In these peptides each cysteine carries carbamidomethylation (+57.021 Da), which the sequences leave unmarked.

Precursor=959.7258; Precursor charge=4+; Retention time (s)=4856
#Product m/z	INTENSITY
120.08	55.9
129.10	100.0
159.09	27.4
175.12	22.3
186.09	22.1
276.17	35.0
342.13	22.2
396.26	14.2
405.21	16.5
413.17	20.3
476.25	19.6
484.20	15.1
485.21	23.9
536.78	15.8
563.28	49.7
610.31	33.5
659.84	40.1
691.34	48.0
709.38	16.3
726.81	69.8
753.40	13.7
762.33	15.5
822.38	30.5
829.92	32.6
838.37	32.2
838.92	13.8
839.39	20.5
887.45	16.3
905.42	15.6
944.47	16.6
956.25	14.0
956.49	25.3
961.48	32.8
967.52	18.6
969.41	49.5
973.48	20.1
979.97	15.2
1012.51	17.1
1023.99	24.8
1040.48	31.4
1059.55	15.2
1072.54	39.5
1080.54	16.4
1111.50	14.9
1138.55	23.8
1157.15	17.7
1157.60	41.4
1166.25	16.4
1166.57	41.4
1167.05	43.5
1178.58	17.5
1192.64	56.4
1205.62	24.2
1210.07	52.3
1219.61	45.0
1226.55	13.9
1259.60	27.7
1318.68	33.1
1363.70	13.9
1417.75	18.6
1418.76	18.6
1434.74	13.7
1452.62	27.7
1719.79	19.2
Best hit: GQNPIKYGDVFVVSGDLAQKPVAPEDAAM(ox)MQSAETR
Confidence in the match: tentative, 55%
Other possibilities: GQNPIKYGDVFVVSGDLAQKPVAPEDAAMM(ox)QSAETR [tentative, 45%]
Neutral mass: 3834.874 Da
Peaks accounted for, assuming the first:
- imm. F, 120.08
- y1, 175.12
- b2, 186.09
- y2, 276.17
- internal PED, 342.13
- internal KPVA, 396.26
- y3, 405.21
- internal APED, 413.17
- y4, 476.25
- internal PEDAA, 484.20
- y8^2, 485.21
- b10^2, 536.78
- y5, 563.28
- b11^2, 610.31
- b12^2, 659.84
- y6, 691.34
- b13^2, 709.38
- y13^2, 726.81
- y14^2, 762.33
- y7, 822.38
- b16^2, 838.92
- y8-CH4SO, 905.42
- b28^3, 956.49
- y8, 969.41
- b9, 973.48
- y19^2, 1023.99
- b10, 1072.54
- y20^2, 1080.54
- y10, 1111.50
- b23^2, 1192.64
- y23^2, 1210.07
- b11, 1219.61
- y24^2, 1259.60
- b12, 1318.68
- b13, 1417.75
- b13 iso1, 1418.76
- y13, 1452.62

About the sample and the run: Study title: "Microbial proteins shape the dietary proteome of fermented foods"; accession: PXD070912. Sample details: material: tempeh; extract: SDS lysate, S-Trap tryptic peptides. Proteins were subjected to digestion with trypsin. Instrument used: Orbitrap Exploris 480. Fragmentation used: HCD.